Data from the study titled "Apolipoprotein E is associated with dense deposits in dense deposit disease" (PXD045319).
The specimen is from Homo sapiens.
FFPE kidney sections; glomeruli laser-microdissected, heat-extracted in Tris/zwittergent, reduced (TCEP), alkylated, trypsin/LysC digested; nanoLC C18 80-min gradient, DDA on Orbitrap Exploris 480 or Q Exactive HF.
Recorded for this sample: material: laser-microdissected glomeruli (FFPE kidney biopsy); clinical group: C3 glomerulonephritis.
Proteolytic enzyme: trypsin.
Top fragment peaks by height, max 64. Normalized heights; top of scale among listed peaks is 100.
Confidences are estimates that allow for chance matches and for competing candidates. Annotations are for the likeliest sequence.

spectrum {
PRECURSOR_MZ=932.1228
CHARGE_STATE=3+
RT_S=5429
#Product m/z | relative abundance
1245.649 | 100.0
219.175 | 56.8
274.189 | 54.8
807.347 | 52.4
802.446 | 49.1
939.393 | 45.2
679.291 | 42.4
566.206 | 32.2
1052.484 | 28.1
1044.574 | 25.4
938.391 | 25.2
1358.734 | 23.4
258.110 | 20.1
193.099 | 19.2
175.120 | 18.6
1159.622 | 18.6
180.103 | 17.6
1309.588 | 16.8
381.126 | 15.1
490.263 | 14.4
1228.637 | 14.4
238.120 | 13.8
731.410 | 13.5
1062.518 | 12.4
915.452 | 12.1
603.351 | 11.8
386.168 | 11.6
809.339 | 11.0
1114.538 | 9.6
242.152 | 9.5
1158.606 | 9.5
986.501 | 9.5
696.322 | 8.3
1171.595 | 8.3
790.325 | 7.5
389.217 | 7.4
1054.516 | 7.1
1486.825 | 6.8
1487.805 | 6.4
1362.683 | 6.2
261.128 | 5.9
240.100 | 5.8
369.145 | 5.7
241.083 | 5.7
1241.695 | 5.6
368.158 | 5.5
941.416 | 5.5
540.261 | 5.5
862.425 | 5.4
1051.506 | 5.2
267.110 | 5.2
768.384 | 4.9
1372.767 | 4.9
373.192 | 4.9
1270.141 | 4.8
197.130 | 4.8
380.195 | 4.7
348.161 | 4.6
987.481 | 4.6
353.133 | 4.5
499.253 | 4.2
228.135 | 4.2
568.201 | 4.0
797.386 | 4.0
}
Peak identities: y1 175.120, a1 193.099, int(NL) 228.135, int(QE-H2O) 240.100, int(QL) 242.152, int(QE) 258.110, y2 274.189, a2 353.133, int(QEQ-H2O) 368.158, int(LQM) 373.192, b2 381.126, int(QEQ) 386.168, y3 389.217, y4 490.263, int(IQEQ) 499.253, b4 566.206, y5 603.351, b5 679.291, y6 731.410, b6-NH3 790.325, y7 802.446, b6 807.347, b7 938.391, y9 1044.574, y10 1158.606, y11 1245.649, y12 1358.734
Plausible peptides:
1) [+57.0215]-YC[+57.0215]GQLQMIQEQISNLEAQITDVR [75%]
Observed mass: 2793.347 Da